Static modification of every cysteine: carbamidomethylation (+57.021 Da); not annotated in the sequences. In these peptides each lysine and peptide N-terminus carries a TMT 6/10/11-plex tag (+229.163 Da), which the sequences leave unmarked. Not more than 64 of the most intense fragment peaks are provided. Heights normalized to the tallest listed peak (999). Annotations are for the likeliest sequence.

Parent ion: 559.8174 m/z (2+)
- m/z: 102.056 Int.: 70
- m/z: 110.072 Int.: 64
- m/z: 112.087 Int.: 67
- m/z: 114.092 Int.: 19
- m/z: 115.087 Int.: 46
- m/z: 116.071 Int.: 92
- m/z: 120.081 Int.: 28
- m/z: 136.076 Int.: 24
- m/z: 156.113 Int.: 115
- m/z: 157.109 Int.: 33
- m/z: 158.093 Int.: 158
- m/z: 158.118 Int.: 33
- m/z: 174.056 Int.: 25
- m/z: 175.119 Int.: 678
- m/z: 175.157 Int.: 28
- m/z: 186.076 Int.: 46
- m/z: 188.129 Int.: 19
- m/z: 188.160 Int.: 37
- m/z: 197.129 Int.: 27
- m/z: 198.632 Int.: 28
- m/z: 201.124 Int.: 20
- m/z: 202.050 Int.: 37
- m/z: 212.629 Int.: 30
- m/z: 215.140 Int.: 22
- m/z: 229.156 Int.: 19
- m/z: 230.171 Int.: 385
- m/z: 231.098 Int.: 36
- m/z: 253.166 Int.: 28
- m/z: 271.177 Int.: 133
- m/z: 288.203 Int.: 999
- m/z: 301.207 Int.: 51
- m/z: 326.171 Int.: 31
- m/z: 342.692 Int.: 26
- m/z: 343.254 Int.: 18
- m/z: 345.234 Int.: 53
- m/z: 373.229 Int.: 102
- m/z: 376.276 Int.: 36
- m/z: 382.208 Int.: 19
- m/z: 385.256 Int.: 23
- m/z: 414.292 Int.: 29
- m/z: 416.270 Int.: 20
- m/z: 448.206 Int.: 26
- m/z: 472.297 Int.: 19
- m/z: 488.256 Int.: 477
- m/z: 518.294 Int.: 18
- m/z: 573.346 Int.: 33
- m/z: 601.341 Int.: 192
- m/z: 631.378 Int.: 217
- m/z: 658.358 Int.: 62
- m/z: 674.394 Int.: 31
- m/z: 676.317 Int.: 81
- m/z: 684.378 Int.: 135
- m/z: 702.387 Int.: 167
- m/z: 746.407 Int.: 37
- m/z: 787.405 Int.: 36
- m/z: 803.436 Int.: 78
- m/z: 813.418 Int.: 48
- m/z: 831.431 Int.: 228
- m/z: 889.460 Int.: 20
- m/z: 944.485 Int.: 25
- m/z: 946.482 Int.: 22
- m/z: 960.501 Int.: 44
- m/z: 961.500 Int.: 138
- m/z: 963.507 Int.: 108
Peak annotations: 175.119 -> y1 | 288.203 -> y2 | 518.294 -> y4 | 631.378 -> y5 | 746.407 -> y6 | 373.229 -> b1 | 488.256 -> b2 | 601.341 -> b3 | 702.387 -> b4 | 831.431 -> b5 | 157.109 -> y1-H2O | 158.093 -> y1-NH3 | 271.177 -> y2-NH3 | 684.378 -> b4-H2O | 813.418 -> b5-H2O | 345.234 -> a1 | 573.346 -> a3 | 674.394 -> a4 | 803.436 -> a5 | 197.129 -> int(LT-H2O) | 215.140 -> int(LT) | 231.098 -> int(TE) | 102.056 -> imm. E | 112.087 -> imm. R-NH3 | 230.171 -> intact tag
Best hit: E[Methyl]DLTEIR, 90%
PTMs: methylation on E1
Molecular formula: C45[13C]4H84N11[15N]O17
Monoisotopic mass: 1117.6182 Da
Precursor mass error: +1.8 ppm
Bond coverage: 6 of 6
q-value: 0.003
Organism: Mus musculus
Neutral mass: 1117.620 Da

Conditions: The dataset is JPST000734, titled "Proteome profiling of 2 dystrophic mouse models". This one is from Mus musculus. Recorded for this sample: strain: C57BL/6 background; material: tibialis anterior muscle; health: mixed: healthy and Duchenne muscular dystrophy models; multiplexed genotypes: wild type, mdx, mdx52 (3 mice each); fraction: IEF fraction 32. Proteins were subjected to digestion with trypsin. Spectra were recorded on Q Exactive using HCD fragmentation.